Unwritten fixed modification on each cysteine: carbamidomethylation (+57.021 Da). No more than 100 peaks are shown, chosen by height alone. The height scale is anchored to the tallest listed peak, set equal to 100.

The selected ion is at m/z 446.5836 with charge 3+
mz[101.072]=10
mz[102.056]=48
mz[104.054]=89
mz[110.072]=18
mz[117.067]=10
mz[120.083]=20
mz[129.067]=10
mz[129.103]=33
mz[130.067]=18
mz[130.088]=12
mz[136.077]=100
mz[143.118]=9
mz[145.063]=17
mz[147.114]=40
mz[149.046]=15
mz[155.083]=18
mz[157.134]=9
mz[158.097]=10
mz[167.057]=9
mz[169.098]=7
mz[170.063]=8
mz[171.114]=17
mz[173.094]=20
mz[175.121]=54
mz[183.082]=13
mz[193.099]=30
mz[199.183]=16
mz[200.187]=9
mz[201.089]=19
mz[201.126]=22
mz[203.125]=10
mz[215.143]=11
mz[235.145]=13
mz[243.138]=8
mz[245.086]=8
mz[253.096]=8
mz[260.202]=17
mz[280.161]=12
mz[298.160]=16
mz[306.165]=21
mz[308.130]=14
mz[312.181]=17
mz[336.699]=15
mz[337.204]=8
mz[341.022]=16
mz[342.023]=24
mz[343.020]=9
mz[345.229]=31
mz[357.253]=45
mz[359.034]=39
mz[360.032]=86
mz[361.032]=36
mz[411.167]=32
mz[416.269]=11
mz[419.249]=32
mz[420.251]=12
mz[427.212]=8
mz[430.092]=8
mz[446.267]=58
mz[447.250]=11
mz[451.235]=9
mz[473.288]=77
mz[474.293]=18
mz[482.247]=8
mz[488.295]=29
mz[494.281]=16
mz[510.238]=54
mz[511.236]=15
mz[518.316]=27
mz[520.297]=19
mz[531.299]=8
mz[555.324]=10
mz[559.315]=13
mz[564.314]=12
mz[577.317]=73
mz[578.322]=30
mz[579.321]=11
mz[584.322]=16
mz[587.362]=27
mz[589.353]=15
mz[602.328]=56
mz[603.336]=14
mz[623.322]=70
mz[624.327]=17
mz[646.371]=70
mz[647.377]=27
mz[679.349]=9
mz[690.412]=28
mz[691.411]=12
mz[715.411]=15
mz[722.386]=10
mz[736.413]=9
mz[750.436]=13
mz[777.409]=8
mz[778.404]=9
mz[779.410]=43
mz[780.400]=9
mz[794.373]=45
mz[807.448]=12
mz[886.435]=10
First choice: SAHDVILEGAGLR
Reliability: 99%
Other possibilities: -
Mods: none
Theoretical neutral mass: 1336.7099 Da
Error: +14.2 ppm
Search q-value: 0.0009
From protein: Laminin subunit gamma-2 (LAMC2, Q13753)
Protein positions: 283-295
Neutral mass: 1336.729 Da
Order taken from the database: S1-D4, G11-L12
Peak identities:
102.06: imm(E)
110.07: imm(H)
158.10: y1-NH3
175.12: y1
345.23: y3
411.17: b4
416.27: y4
473.29: y5
474.29: y5 M+1
510.24: b5
511.24: b5 M+1
584.32: y6-H2O
602.33: y6
603.34: y6 M+1
623.32: b6
624.33: b6 M+1
715.41: y7
736.41: b7

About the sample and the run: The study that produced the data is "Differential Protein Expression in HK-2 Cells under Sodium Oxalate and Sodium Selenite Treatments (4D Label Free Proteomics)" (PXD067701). Organism(s): Homo sapiens. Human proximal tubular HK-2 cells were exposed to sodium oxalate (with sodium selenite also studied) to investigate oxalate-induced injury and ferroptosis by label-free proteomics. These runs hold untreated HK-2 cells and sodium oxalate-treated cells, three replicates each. Conditions of this sample: strain: HK-2; material: cells. Protease used: trypsin. The fragmentation method was HCD, and the measurements were made on Q Exactive.